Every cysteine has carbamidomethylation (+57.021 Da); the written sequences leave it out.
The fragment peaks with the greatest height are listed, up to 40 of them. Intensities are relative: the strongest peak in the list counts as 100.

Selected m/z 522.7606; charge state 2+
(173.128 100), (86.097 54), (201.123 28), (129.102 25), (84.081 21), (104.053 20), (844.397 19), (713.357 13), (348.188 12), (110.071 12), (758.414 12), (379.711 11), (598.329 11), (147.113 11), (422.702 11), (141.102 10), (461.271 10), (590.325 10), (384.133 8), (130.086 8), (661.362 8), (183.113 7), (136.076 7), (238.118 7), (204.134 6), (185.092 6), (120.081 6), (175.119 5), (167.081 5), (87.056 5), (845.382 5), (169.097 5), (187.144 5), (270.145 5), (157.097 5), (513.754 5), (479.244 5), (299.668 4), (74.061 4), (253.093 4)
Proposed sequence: SLMDHLGSGK (almost certain)
Mods: none; Calculated monoisotopic mass: 1043.5070 Da; Precursor mass error: -0.3 ppm; Matched intensity: 77%; Bond coverage: 8 of 9; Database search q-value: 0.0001; Protein: Glucose-1-phosphate adenylyltransferase, GlgD subunit (Cthe_3167, A3DK83); Taxon: Acetivibrio thermocellus; Residues the ladder does not order: G7-S8
Fragment assignments:
84.081  imm(K-NH3)
86.097  imm(L/I)
104.053  imm(M)
110.071  imm(H)
129.102  y1-H2O
130.086  y1-NH3
147.113  y1
173.128  a2
183.113  b2-H2O
201.123  b2
204.134  y2
253.093  int. DH
299.668  y6++
348.188  y4
384.133  int. MDH
422.702  y8++
461.271  y5
479.244  y9++
513.754  prec-H2O++
598.329  y6
713.357  y7
844.397  y8

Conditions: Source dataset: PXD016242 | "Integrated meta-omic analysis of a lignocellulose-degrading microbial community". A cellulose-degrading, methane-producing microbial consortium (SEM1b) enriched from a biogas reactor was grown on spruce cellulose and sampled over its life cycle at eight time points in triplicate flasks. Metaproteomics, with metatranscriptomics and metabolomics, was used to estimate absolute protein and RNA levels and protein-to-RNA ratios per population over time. Experimental condition: organism: SEM1b microbial consortium (Ruminiclostridium thermocellum, Coprothermobacter proteolyticus, Methanothermobacter thermautotrophicus and others); material: cells from culture; medium: spruce cellulose medium; time: 13 h. The sample was digested using trypsin. MS instrument: Q Exactive | fragmentation: HCD.